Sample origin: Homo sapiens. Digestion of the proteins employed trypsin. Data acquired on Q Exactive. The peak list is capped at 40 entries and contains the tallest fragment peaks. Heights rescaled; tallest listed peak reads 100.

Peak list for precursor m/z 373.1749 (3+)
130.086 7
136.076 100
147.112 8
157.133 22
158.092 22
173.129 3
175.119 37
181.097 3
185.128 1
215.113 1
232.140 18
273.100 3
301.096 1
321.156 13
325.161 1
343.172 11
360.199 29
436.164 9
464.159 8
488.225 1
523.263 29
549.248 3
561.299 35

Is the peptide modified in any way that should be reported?
Yes; carbamidomethylation on C4.

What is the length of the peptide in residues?
9 residues.

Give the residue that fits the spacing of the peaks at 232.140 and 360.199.
They sit 128.059 apart, and that matches glutamine (Q) (residue mass 128.059).

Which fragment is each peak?
y1 (175.119), y2 (232.140), y3 (360.199), y4 (523.263), y1-NH3 (158.092), y2-NH3 (215.113), y3-NH3 (343.172), b4-H2O (464.159), imm(Y) (136.076)

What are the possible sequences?
- YGTC(+57.02)IYQGR (prob. 98%)

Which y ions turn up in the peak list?
y1, y2, y3 and y4.